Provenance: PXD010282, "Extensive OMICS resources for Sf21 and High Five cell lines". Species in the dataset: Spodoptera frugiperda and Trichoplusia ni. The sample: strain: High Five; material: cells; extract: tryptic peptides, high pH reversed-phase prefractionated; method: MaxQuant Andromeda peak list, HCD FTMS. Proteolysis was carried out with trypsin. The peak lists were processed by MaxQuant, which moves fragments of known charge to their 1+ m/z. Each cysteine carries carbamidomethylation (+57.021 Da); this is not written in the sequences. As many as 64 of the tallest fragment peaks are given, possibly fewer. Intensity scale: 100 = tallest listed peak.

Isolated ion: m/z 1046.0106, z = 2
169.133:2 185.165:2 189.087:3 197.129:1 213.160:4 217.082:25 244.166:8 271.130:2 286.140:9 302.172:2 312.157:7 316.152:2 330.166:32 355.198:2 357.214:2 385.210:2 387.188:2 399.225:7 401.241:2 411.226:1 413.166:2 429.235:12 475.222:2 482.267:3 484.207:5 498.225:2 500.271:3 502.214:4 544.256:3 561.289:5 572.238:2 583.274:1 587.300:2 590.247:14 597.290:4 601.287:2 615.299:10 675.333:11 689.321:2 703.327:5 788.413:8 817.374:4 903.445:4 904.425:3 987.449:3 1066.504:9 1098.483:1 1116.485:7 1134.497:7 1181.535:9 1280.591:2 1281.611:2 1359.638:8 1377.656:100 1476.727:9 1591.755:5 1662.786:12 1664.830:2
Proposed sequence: SEIVADVPVDYDINSTEPK (almost certain)
Mods: none | Chemical formula: C91H143N21O35 | Calculated monoisotopic mass: 2090.0055 Da | Mass error: +0.5 ppm | Share of listed intensity explained: 85% | Cleavages seen: 14 of 18 | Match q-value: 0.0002 | Source protein: Nuclear hormone receptor FTZ-F1 (LOC113494021, A0A7E5VHZ3) | Protein positions: 23-41 | Taxon: Trichoplusia ni
Assigned peaks: internal VP-28 (169.133); internal IV-28 (185.165); a2 (189.087); internal VP (197.129); internal IV (213.160); b2 (217.082); y2 (244.166); internal VAD (286.140); a3 (302.172); b3-18 (312.157); b3 (330.166); y3-18 (355.198); internal VADV (385.210); internal IVAD (399.225); a4 (401.241); b4-18 (411.226); b4 (429.235); internal PVDY (475.222); b5-18 (482.267); b5 (500.271); y5 (561.289); a6 (587.300); internal PVDYD (590.247); b6-18 (597.290); b6 (615.299); y6 (675.333); internal PVDYDI (703.327); y7 (788.413); y8 (903.445); y9 (1066.504); y10 (1181.535); y11 (1280.591); y12-18 (1359.638); y12 (1377.656); y13 (1476.727); y14 (1591.755); y15 (1662.786)